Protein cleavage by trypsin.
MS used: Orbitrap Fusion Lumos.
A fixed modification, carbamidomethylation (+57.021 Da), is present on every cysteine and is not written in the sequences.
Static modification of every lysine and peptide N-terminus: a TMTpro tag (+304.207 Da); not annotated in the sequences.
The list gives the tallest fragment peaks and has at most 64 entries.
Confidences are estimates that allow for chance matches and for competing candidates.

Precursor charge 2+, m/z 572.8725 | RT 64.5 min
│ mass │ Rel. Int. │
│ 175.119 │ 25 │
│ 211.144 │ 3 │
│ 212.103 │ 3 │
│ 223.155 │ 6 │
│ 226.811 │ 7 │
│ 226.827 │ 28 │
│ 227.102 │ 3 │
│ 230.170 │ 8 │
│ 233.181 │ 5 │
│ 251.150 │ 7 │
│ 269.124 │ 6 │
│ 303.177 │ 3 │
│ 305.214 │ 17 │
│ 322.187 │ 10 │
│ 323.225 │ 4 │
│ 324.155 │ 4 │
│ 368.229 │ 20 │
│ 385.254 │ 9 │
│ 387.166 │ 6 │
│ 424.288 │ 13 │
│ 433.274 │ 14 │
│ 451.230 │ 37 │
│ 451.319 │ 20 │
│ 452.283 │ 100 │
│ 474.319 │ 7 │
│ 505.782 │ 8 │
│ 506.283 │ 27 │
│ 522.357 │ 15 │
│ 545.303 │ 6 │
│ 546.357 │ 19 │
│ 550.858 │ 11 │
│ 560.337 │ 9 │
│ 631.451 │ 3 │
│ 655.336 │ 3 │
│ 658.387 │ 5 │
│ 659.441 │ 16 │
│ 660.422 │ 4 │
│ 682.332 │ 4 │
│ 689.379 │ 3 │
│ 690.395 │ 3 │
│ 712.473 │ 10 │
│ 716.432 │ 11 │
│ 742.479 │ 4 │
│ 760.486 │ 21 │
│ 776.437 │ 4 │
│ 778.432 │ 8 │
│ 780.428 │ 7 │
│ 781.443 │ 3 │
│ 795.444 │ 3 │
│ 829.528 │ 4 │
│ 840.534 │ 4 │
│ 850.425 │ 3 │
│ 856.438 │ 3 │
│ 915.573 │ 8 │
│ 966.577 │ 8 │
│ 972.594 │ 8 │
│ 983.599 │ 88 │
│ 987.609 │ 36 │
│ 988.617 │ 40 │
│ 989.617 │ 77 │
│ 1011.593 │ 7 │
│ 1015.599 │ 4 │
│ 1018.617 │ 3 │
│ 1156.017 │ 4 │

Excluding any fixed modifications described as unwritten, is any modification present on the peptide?
Modifications to report: none.

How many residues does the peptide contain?
7 amino acid residues.

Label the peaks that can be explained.
175.119 y1, 305.214 intact tag, 368.229 y3-NH3, 385.254 y3, 433.274 b1, 546.357 b2, 631.451 a3, 659.441 b3, 712.473 y6, 742.479 b4-H2O, 760.486 b4

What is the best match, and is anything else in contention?
1. QLLTPLR (very likely)

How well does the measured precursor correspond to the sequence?
Calculated m/z: 572.8723; error: +0.4 ppm.

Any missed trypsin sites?
Zero missed sites.